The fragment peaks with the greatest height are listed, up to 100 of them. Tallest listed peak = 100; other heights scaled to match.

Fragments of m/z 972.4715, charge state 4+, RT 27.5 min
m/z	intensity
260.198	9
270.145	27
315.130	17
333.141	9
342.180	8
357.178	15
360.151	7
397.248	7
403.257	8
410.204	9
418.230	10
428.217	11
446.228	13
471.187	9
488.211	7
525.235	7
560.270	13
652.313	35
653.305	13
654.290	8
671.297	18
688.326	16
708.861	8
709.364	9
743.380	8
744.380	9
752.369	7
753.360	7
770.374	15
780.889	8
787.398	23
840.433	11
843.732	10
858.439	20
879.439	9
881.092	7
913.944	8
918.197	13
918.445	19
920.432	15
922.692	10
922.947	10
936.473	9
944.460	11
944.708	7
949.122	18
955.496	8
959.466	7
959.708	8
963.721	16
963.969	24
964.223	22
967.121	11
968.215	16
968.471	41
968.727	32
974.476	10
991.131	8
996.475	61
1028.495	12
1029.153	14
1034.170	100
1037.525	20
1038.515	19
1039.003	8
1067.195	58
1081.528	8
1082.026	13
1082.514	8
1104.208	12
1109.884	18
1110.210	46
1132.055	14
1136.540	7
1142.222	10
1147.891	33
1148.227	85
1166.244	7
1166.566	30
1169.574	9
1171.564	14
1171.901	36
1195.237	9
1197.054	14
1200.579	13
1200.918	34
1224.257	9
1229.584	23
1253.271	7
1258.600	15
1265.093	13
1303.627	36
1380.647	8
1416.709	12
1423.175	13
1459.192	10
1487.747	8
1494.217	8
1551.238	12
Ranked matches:
- LSSSANQVLAASTQHETSSTEQAAAIHETTATMEE(me)LK	fair, 80%
- LSSSANQVLAASTQHETSSTEQAAAIHETTATME(me)ELK	speculative, 5%
- another sequence or form	speculative, 15%
Peak assignments for the leading candidate:
  260.198 y(2)
  270.145 b(3)-H2O
  333.141 internal-SSSA
  342.180 internal-NQV
  357.178 b(4)-H2O
  360.151 internal-SSAN
  403.257 y(3)
  418.230 a(5)
  428.217 b(5)-H2O
  446.228 b(5)
  560.270 b(6)
  652.313 y(11)++
  671.297 b(7)-NH3
  688.326 b(7)
  708.861 y(12)++
  709.364 y(12)++ isotope
  744.380 y(13)++
  770.374 b(8)-NH3
  787.398 b(8)
  843.732 y(23)+++
  879.439 y(16)++
  936.473 y(8)
  949.122 y(26)+++
  968.215 precursor-NH3++++
  968.471 precursor-NH3++++ isotope
  968.727 precursor-NH3++++ 2nd isotope
  996.475 y(28)+++
  1034.170 y(29)+++
  1037.525 y(9)
  1067.195 y(30)+++
  1081.528 y(20)++
  1082.026 y(20)++ isotope
  1109.884 y(31)+++
  1110.210 y(31)+++ isotope
  1132.055 y(21)++
  1147.891 y(32)+++
  1148.227 y(32)+++ isotope
  1166.566 y(10)
  1171.564 y(33)+++
  1171.901 y(33)+++ isotope
  1200.579 b(24)++
  1229.584 y(35)+++
  1258.600 y(36)+++
  1265.093 y(23)++
  1303.627 y(11)
  1416.709 y(12)
  1423.175 y(26)++
  1487.747 y(13)
  1494.217 y(28)++

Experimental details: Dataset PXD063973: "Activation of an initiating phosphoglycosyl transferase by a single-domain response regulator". The sample was taken from Myxococcus xanthus DK 1622. Recorded for this sample: strain: DK1622 background; material: cells. enzyme=trypsin. MS2 spectra: HCD, acquired on Orbitrap Exploris 480.